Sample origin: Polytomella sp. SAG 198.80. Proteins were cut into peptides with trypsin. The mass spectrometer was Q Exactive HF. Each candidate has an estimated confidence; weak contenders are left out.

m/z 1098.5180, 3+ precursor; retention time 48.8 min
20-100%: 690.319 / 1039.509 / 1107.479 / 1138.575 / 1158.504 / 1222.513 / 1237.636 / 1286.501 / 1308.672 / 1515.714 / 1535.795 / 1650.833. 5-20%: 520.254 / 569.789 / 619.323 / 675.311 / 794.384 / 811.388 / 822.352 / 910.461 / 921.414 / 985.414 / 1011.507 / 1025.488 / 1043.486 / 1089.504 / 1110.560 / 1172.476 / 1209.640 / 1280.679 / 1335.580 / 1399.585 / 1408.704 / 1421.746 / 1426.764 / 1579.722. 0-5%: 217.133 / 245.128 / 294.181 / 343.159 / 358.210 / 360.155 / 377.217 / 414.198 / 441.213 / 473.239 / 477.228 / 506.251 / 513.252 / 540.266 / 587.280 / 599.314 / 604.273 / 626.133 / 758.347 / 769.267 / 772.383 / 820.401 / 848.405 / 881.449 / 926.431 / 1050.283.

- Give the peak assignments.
  217.13 PF-CO internal | 245.13 PF internal | 294.18 y2 | 343.16 IND internal | 358.21 PFI internal | 360.16 DPF internal | 377.22 y3-CH4SO | 414.20 AIND internal | 441.21 y3 | 473.24 DPFI internal | 520.25 b9²⁺ | 540.27 PDVEV internal | 569.79 b10²⁺ | 599.31 b5 | 604.27 y4 | 619.32 b11²⁺ | 675.31 y5 | 758.35 y6-CH4SO | 811.39 b7 | 822.35 y6 | 910.46 b8 | 921.41 y7-CH4SO | 985.41 y7 | 1011.51 a9 | 1039.51 b9 | 1107.48 y9-CH4SO | 1138.58 b10 | 1209.64 a11 | 1237.64 b11 | 1280.68 a12 | 1286.50 y10 | 1308.67 b12 | 1335.58 y11-CH4SO | 1399.59 y11 | 1421.75 b13 | 1535.80 b14 | 1650.83 b15

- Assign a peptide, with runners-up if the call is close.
  IAEERPDVEVVAINDPFIDGEYM[+15.9949]AYM[+15.9949]FK
Confidence: confident, 99%
Not ruled out: nothing close

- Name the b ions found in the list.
  b5, b7, b8, b9, b10, b11, b12, b13, b14 and b15.

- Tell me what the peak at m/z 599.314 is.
  m/z 599.314 = b5; the first 5 residues (IAEER), charge 1+.